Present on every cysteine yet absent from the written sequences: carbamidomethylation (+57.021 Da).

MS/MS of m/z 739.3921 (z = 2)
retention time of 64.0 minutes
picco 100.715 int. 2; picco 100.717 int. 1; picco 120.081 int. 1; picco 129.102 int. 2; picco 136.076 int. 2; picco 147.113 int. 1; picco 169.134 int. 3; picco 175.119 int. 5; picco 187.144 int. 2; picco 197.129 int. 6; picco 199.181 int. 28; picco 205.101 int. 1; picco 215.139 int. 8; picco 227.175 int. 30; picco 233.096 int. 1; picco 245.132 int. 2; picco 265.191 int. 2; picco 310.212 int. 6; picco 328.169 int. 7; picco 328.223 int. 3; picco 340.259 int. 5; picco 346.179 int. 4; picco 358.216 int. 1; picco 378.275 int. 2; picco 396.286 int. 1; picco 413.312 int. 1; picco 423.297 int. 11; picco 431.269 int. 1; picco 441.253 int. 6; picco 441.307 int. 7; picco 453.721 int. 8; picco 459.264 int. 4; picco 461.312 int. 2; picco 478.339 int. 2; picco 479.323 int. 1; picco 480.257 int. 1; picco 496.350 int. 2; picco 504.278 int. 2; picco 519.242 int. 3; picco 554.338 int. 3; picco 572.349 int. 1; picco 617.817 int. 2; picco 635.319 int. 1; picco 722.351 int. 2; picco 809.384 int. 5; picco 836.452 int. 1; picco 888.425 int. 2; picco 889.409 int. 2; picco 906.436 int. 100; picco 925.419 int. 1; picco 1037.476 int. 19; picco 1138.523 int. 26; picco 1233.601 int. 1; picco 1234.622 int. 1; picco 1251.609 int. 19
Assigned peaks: 175.119 is y1 | 504.278 is y4 | 635.319 is y5 | 722.351 is y6 | 809.384 is y7 | 906.436 is y8 | 453.721 is y8(2+) | 1037.476 is y9 | 519.242 is y9(2+) | 1138.523 is y10 | 1251.609 is y11 | 227.175 is b2 | 340.259 is b3 | 441.307 is b4 | 572.349 is b5 | 888.425 is y8-H2O | 889.409 is y8-NH3 | 1233.601 is y11-H2O | 423.297 is b4-H2O | 554.338 is b5-H2O | 199.181 is a2 | 413.312 is a4 | 187.144 is int(LT-CO) | 197.129 is int(LT-H2O) | 205.101 is int(TM-CO) | 215.139 is int(LT) | 233.096 is int(TM) | 310.212 is int(ILT-H2O) | 328.169 is int(LTM-H2O) | 328.223 is int(ILT) | 346.179 is int(LTM) | 459.264 is int(ILTM)
First choice: LILTMPSSMSLER
Confidence: secure, 99%
Modifications: none; Theoretical neutral mass: 1476.7680 Da; Error: +1.1 ppm; Share of listed intensity explained: 89%; Cleavages seen: 9 of 12; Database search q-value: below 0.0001; Protein: Cysteine synthase (cysK, A0AA86E2W3); Protein positions: 89-101; Measured neutral mass: 1476.770 Da

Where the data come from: Organisms in this study: Sulfurospirillum multivorans and Sulfurospirillum cavolei NBRC 109482. Sample details: material: cells; extract: crude extract, short SDS gel cleanup. The enzyme used for digestion was trypsin. MS/MS on Orbitrap Fusion, fragmentation by HCD.